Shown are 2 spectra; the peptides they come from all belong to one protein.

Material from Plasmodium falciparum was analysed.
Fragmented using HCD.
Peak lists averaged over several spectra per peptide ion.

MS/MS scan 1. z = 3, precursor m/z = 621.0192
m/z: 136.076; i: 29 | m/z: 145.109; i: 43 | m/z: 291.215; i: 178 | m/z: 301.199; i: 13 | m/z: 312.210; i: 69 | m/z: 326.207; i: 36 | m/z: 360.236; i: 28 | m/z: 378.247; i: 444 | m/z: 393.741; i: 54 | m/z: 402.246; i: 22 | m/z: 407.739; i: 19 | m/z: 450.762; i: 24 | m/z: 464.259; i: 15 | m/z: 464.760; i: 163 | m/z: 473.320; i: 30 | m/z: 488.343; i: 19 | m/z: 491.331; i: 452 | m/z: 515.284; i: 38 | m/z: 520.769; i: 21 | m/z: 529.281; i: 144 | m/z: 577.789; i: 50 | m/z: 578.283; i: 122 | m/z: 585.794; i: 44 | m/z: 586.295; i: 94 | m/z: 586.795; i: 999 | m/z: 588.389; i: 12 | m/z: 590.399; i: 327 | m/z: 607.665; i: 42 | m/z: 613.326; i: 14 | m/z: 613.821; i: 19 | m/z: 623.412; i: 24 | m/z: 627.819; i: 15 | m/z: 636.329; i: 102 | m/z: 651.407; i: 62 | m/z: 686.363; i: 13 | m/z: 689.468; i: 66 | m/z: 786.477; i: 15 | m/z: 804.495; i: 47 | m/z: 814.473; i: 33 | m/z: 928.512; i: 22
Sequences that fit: {"(itraq4)-K(itraq4)AYYNEDVVLSK(itraq4)": "firm, 99%"}
Identified fragments:
m/z: 136.076; i: 29; annotation: imm Y | m/z: 145.109; i: 43; annotation: tag ion | m/z: 291.215; i: 178; annotation: y1 | m/z: 301.199; i: 13; annotation: ? | m/z: 312.210; i: 69; annotation: ? | m/z: 326.207; i: 36; annotation: b3²⁺ | m/z: 360.236; i: 28; annotation: y2-H2O | m/z: 378.247; i: 444; annotation: y2 | m/z: 393.741; i: 54; annotation: y6-H2O²⁺ | m/z: 402.246; i: 22; annotation: ? | m/z: 407.739; i: 19; annotation: b4²⁺ | m/z: 450.762; i: 24; annotation: ? | m/z: 464.259; i: 15; annotation: ? | m/z: 464.760; i: 163; annotation: b5²⁺ | m/z: 473.320; i: 30; annotation: y3-H2O | m/z: 488.343; i: 19; annotation: b2 | m/z: 491.331; i: 452; annotation: y3 | m/z: 515.284; i: 38; annotation: y8-H2O²⁺ | m/z: 520.769; i: 21; annotation: b6-NH3²⁺ | m/z: 529.281; i: 144; annotation: b6²⁺ | m/z: 577.789; i: 50; annotation: b7-H2O²⁺ | m/z: 578.283; i: 122; annotation: b7-NH3²⁺ | m/z: 585.794; i: 44; annotation: ? | m/z: 586.295; i: 94; annotation: ? | m/z: 586.795; i: 999; annotation: b7²⁺ | m/z: 588.389; i: 12; annotation: ? | m/z: 590.399; i: 327; annotation: y4 | m/z: 607.665; i: 42; annotation: ? | m/z: 613.326; i: 14; annotation: ? | m/z: 613.821; i: 19; annotation: ? | m/z: 623.412; i: 24; annotation: a3 | m/z: 627.819; i: 15; annotation: b8-NH3²⁺ | m/z: 636.329; i: 102; annotation: b8²⁺ | m/z: 651.407; i: 62; annotation: b3 | m/z: 686.363; i: 13; annotation: ? | m/z: 689.468; i: 66; annotation: y5 | m/z: 786.477; i: 15; annotation: y6-H2O | m/z: 804.495; i: 47; annotation: y6 | m/z: 814.473; i: 33; annotation: b4 | m/z: 928.512; i: 22; annotation: b5

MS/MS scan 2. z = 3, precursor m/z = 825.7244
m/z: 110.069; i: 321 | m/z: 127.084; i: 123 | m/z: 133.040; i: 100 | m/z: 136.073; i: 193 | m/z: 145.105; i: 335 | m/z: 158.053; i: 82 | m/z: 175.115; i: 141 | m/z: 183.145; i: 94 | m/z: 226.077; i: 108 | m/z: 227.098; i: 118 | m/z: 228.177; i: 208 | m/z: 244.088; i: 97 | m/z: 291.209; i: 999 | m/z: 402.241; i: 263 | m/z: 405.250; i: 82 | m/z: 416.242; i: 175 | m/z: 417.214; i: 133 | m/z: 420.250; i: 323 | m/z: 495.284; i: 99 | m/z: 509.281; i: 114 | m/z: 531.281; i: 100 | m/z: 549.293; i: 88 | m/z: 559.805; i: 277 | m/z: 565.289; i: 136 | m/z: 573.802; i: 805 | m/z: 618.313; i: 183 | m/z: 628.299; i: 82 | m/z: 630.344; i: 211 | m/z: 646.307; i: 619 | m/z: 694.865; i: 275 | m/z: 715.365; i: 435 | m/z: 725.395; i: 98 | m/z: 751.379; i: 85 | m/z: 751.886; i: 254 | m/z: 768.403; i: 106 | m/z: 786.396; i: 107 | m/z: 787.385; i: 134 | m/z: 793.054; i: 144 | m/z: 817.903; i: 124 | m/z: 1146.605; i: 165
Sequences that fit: {"(itraq4)-K(itraq4)REEWEIENC(cam)PS(ph)EEK(itraq4)": "firm, 99%"}
Identified fragments:
m/z: 110.069; i: 321; annotation: ? | m/z: 127.084; i: 123; annotation: ? | m/z: 133.040; i: 100; annotation: imm C(cam) | m/z: 136.073; i: 193; annotation: ? | m/z: 145.105; i: 335; annotation: tag ion | m/z: 158.053; i: 82; annotation: ? | m/z: 175.115; i: 141; annotation: ? | m/z: 183.145; i: 94; annotation: ? | m/z: 226.077; i: 108; annotation: EN-H2O internal | m/z: 227.098; i: 118; annotation: ? | m/z: 228.177; i: 208; annotation: ? | m/z: 244.088; i: 97; annotation: EN internal | m/z: 291.209; i: 999; annotation: y1 | m/z: 402.241; i: 263; annotation: y2-H2O | m/z: 405.250; i: 82; annotation: ? | m/z: 416.242; i: 175; annotation: b4²⁺ | m/z: 417.214; i: 133; annotation: ? | m/z: 420.250; i: 323; annotation: y2 | m/z: 495.284; i: 99; annotation: ? | m/z: 509.281; i: 114; annotation: b5²⁺ | m/z: 531.281; i: 100; annotation: y3-H2O | m/z: 549.293; i: 88; annotation: y3 | m/z: 559.805; i: 277; annotation: ? | m/z: 565.289; i: 136; annotation: b6-NH3²⁺ | m/z: 573.802; i: 805; annotation: b6²⁺ | m/z: 618.313; i: 183; annotation: y4-H3PO4 | m/z: 628.299; i: 82; annotation: ? | m/z: 630.344; i: 211; annotation: b7²⁺ | m/z: 646.307; i: 619; annotation: ? | m/z: 694.865; i: 275; annotation: b8²⁺ | m/z: 715.365; i: 435; annotation: y5-H3PO4 | m/z: 725.395; i: 98; annotation: ? | m/z: 751.379; i: 85; annotation: ? | m/z: 751.886; i: 254; annotation: b9²⁺ | m/z: 768.403; i: 106; annotation: ? | m/z: 786.396; i: 107; annotation: ? | m/z: 787.385; i: 134; annotation: ? | m/z: 793.054; i: 144; annotation: prec-H3PO4³⁺ | m/z: 817.903; i: 124; annotation: ? | m/z: 1146.605; i: 165; annotation: b6

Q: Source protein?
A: Vacuolar iron transporter (VIT, Q8I5I0).

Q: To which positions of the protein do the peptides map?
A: KAYYNEDVVLSK (11-22), KREEWEIENCPSEEK (111-125).

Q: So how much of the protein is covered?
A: 10% of the sequence (27 out of 273 residues).